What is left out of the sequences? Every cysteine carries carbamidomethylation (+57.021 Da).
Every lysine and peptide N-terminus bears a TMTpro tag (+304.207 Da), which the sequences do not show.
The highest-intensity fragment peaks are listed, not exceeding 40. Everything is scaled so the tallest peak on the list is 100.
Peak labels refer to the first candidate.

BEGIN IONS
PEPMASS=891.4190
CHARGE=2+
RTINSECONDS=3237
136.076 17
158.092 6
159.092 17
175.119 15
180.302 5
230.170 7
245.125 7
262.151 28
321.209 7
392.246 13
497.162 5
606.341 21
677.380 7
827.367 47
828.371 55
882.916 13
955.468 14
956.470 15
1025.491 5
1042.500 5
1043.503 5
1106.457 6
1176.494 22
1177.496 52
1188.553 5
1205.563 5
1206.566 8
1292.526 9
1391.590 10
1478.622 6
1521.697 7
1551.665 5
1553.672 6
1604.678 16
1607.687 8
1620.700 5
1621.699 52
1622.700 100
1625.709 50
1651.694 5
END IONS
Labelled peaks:
mz,ion
136.076,imm. Y
158.092,y1-NH3
159.092,imm. W
175.119,y1
245.125,y2-NH3
262.151,y2
392.246,b1
606.341,b3
677.380,b4
827.367,y6
955.468,b6
956.470,b6 iso1
1042.500,b7
1043.503,b7 iso1
1176.494,y9
1205.563,b8
Match: SVDAYDSYWESR
Posterior probability: 0.99
PTMs: only the fixed ones
Formula: C73[13C]7H113N17[15N]2O27
Calculated mass: 1780.8229 Da
Error: +0.3 ppm
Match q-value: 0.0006
Residues the ladder does not order: V2-D3, Y5-D6, W9-E10

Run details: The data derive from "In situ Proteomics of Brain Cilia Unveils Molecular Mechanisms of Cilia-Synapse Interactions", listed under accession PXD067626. The sample analysed here came from Mus musculus. Conditions of this sample: extract: streptavidin-enriched biotinylated proteins; fraction: fraction 3. Protein digestion was performed with trypsin. The data were collected using HCD fragmentation.